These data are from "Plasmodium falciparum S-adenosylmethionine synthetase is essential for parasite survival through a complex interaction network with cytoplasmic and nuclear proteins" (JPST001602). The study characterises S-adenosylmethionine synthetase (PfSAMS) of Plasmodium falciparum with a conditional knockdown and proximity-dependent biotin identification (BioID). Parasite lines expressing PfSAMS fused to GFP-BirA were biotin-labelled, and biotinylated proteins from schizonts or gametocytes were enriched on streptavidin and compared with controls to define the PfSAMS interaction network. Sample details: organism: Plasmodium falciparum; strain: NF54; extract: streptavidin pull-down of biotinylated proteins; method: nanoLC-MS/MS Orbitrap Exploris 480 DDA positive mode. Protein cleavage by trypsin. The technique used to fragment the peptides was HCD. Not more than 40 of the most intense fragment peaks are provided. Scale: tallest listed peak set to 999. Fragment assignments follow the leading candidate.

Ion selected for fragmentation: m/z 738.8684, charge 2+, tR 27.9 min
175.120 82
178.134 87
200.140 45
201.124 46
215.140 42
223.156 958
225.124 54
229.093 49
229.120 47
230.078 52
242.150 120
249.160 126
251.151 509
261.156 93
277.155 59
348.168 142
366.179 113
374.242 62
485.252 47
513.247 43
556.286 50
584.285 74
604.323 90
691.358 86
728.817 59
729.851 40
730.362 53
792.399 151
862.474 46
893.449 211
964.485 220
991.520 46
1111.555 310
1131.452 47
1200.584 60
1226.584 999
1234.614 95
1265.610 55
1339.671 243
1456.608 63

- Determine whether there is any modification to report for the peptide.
  No modifications to list.

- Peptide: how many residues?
  14 residues.

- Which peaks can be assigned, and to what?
    175.120 y1
  604.323 y6
  691.358 y7
  792.399 y8
  893.449 y9
  964.485 y10
  1111.555 y11
  556.286 y11++
  1226.584 y12
  1339.671 y13
  251.151 b2
  366.179 b3
  513.247 b4
  584.285 b5
  348.168 b3-H2O
  223.156 a2
  485.252 a4
  730.362 precursor-NH3++
  201.124 internal ID-CO
  229.120 internal ID

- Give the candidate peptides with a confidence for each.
  #1 HIDFATTSPFGGAR (confidence 0.99)

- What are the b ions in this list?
  b2, b3, b4 and b5.